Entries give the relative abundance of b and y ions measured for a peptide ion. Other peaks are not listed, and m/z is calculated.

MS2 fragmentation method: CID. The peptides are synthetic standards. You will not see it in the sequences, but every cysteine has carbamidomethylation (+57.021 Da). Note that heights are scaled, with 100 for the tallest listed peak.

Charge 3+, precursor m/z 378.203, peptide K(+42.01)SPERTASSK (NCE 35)
147.11 (3) y1
258.14 (17) b2
321.18 (4) y3
325.19 (4) y6²⁺
355.20 (3) b3
371.20 (8) b6²⁺
389.71 (2) y7²⁺
392.21 (1) y4
406.72 (1) b7²⁺
438.23 (100) y8²⁺
450.23 (2) b8²⁺
481.75 (26) y9²⁺
484.24 (3) b4
493.26 (4) y5

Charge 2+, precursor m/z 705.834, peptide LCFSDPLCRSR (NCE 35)
262.15 (1) y2
274.12 (5) b2
394.71 (100) y6²⁺
421.19 (3) b3
495.74 (1) y8²⁺
569.28 (3) y9²⁺
578.28 (2) y4
623.25 (14) b5
649.29 (3) y10²⁺
691.37 (3) y5
788.42 (40) y6

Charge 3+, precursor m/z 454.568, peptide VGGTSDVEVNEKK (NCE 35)
157.10 (3) b2
275.21 (2) y2
423.24 (4) y7²⁺
517.23 (2) b6
518.29 (2) y4
524.27 (4) y9²⁺
574.79 (5) y10²⁺
603.30 (48) y11²⁺
617.36 (1) y5
631.81 (100) y12²⁺

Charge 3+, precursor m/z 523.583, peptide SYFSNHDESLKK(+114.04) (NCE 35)
251.10 (8) b2
398.17 (1) b3
485.75 (5) y7²⁺
542.77 (2) y8²⁺
586.29 (9) y9²⁺
589.37 (1) y4
659.82 (100) y10²⁺
741.35 (1) y11²⁺

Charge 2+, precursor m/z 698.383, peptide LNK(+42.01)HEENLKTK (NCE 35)
228.13 (6) b2
248.16 (28) y2
302.19 (4) y5²⁺
376.26 (18) y3
398.24 (36) b3
431.24 (4) y7²⁺
454.22 (4) b7²⁺
489.34 (10) y4
499.77 (10) y8²⁺
510.76 (3) b8²⁺
535.30 (22) b4
574.81 (14) b9²⁺
584.82 (96) y9²⁺
603.38 (31) y5
625.33 (70) b10²⁺
641.84 (29) y10²⁺
664.34 (30) b5
732.43 (31) y6
793.38 (33) b6
861.47 (63) y7
907.43 (27) b7
998.53 (93) y8
1020.51 (100) b8
1148.61 (63) b9
1168.63 (12) y9
1249.65 (7) b10

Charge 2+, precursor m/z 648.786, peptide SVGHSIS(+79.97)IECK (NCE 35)
244.13 (16) b3
307.14 (42) y2
358.64 (2) y5²⁺
374.65 (4) b7²⁺
381.19 (21) b4
415.18 (13) y6²⁺
431.20 (4) b8²⁺
436.19 (17) y3
458.70 (5) y7²⁺
468.22 (12) b5
527.23 (30) y8²⁺
549.27 (23) y4
555.74 (100) y9²⁺
581.30 (9) b6
605.27 (14) y10²⁺
716.27 (15) y5
748.30 (3) b7
829.35 (14) y6
861.39 (7) b8
916.38 (27) y7
990.43 (26) b9
1053.44 (6) y8
1110.46 (7) y9
1150.46 (13) b10

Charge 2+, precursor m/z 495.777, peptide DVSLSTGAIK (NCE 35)
215.10 (29) b2
260.20 (2) y2
302.13 (8) b3
331.23 (2) y3
388.26 (4) y4
388.73 (9) y8²⁺
415.22 (6) b4
489.30 (4) y5
502.25 (2) b5
576.34 (37) y6
603.30 (2) b6
689.42 (16) y7
731.36 (2) b8
776.45 (100) y8
844.44 (5) b9